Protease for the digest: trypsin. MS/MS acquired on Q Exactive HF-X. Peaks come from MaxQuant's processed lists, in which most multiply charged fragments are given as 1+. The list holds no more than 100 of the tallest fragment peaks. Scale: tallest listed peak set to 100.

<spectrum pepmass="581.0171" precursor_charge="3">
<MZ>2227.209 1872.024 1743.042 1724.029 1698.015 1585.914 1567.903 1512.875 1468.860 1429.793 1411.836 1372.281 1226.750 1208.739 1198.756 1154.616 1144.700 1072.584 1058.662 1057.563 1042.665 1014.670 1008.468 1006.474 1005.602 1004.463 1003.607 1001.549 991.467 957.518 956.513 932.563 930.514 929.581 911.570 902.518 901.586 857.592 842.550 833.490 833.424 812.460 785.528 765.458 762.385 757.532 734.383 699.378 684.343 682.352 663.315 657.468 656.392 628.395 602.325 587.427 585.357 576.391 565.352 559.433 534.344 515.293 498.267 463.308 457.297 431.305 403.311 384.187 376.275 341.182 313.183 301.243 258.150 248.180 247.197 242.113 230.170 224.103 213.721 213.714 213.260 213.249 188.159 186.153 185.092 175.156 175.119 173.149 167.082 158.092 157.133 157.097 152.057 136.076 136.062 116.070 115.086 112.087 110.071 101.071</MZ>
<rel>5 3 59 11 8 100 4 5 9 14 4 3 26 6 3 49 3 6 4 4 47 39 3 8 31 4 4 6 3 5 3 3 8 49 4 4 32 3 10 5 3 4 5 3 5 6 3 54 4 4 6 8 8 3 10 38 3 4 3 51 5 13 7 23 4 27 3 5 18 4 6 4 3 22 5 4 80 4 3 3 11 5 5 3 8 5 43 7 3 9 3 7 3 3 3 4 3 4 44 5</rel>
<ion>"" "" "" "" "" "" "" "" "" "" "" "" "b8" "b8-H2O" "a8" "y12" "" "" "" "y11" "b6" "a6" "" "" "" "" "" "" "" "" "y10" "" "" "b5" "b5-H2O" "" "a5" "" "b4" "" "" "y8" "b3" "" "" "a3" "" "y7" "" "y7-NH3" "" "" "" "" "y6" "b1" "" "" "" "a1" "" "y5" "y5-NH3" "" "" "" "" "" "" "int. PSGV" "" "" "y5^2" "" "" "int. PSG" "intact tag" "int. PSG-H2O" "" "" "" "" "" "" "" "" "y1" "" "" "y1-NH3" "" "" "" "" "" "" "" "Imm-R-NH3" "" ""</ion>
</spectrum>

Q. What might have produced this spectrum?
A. {"(+229.16)-K(+229.16)PTGSLPSPSGVR": "99%"}